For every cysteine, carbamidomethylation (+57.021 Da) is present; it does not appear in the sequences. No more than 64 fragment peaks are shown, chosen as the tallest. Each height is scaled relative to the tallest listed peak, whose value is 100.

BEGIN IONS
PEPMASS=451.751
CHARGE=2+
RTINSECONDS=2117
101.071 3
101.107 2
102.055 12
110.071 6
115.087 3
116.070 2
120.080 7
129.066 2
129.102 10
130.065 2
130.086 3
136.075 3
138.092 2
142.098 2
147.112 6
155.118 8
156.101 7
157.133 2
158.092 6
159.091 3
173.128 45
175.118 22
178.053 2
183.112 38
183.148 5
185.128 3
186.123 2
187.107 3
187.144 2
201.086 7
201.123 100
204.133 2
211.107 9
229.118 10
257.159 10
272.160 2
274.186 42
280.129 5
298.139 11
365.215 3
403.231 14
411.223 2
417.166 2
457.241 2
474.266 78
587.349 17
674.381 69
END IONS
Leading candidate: EVSIAEVR
Certainty: almost certain
Modified residues: none
Formula: C38H67N11O14
Theoretical neutral mass: 901.4869 Da
Bonds covered: 6 of 7
Observed mass: 901.487 Da
Order not shown by the fragments: E1-V2
Identified fragments: 201.123 [a2], 474.266 [y4], 674.381 [y6], 274.186 [y2], 175.118 [y1], 587.349 [y5], 403.231 [y3], 102.055 [a1], 298.139 [b3-H2O], 229.118 [b2], 257.159 [y2-NH3], 211.107 [b2-H2O], 201.086 [AE internal], 158.092 [y1-NH3], 185.128 [IA internal], 187.107 [VS internal], 411.223 [b4-H2O], 457.241 [y4-NH3], 157.133 [IA-CO internal], 272.160 [SIA internal]

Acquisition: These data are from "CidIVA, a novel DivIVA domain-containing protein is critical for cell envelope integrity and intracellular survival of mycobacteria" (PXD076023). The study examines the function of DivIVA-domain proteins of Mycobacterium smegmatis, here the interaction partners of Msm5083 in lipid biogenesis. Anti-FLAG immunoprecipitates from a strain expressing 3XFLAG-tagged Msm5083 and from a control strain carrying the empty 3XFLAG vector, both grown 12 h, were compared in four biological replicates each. Experimental condition: organism: Mycobacterium smegmatis; material: cell lysate immunoprecipitate; treatment: anti-FLAG pull-down; time: 12 h growth. The proteins underwent trypsin digestion. The spectra come from orbitrap, and fragmentation was by HCD.